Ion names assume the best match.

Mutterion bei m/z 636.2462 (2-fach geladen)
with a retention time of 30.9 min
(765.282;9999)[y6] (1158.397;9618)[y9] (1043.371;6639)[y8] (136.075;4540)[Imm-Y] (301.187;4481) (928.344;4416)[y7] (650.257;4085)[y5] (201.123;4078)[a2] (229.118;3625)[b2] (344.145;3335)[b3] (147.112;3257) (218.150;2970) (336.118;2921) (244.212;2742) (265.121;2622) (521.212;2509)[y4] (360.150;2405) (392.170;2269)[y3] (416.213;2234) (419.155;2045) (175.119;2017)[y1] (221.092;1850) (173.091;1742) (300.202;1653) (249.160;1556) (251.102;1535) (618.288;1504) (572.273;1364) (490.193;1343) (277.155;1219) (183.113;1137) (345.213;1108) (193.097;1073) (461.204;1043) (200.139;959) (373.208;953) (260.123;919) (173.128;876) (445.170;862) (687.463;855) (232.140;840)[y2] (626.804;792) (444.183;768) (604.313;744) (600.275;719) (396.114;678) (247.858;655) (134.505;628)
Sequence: IDDYDEEC(+57.02)GR, 0.99
Modified residues: carbamidomethylation on C8
Monoisotopic mass: 1270.4772 Da
Precursor error: +0.5 ppm
Matched intensity: 52%
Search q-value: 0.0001
Protein match: Uncharacterized protein (EHI_065710, C4LZY7)
Measured neutral mass: 1270.478 Da
Order not shown by the fragments: none

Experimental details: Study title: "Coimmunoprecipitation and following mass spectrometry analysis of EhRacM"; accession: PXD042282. Sample organism: Entamoeba histolytica HM-1:IMSS. Experimental condition: strain: HM-1:IMSS; material: trophozoites; genotype: empty vector (pEhEx-HA mock); treatment: DSP crosslinking; medium: BIS medium; extract: anti-HA co-immunoprecipitation eluate. The enzyme used for digestion was trypsin. Data were collected on Orbitrap Fusion Lumos.